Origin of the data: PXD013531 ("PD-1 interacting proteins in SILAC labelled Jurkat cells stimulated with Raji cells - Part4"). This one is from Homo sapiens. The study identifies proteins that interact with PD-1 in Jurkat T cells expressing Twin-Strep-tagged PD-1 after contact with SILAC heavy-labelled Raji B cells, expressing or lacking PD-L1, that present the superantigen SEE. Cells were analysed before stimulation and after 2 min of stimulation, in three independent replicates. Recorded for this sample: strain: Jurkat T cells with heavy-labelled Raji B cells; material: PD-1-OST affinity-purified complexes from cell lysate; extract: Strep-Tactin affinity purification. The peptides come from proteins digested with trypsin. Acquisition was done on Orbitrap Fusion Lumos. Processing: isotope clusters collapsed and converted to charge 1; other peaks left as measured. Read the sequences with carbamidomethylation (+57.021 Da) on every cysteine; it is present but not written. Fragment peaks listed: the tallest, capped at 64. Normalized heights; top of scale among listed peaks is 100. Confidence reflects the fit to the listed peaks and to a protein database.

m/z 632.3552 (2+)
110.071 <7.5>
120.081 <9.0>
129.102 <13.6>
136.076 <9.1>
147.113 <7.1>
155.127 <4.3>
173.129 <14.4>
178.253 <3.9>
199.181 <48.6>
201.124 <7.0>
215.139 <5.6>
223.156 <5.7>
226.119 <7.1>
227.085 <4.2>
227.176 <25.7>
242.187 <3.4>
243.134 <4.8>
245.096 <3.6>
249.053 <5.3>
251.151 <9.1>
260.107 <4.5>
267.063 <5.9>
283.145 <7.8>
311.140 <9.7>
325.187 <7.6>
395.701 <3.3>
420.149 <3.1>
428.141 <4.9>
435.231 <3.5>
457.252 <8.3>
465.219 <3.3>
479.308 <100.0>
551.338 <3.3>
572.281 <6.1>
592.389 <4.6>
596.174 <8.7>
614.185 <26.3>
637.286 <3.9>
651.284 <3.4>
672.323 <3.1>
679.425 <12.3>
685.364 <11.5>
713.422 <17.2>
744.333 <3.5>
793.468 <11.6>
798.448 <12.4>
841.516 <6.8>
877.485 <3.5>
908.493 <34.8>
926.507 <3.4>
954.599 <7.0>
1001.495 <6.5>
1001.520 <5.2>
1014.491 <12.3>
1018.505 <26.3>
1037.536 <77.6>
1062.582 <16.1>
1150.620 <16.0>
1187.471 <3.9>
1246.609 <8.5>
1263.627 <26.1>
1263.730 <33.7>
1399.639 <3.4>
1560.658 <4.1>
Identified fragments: 155.13 = y1, 479.31 = y4, 592.39 = y5, 679.43 = y6, 793.47 = y7, 908.49 = y8, 1037.54 = y9, 1150.62 = y10, 227.18 = b2, 672.32 = b6, 199.18 = a2, 173.13 = internal SI-CO, 201.12 = internal SI, 215.14 = internal LE-CO, 226.12 = internal PQ, 243.13 = internal LE, 325.19 = internal PQV
Top candidate: ILEDNSIPQVK(+8.01), probability 99%
Elemental formula: C49[13C]6H94N12[15N]2O19
Mass error: -0.3 ppm
Intensity explained: 49%
Cleavages seen: 8 of 10
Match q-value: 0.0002
Species: Homo sapiens
Order not shown by the fragments: P8-V10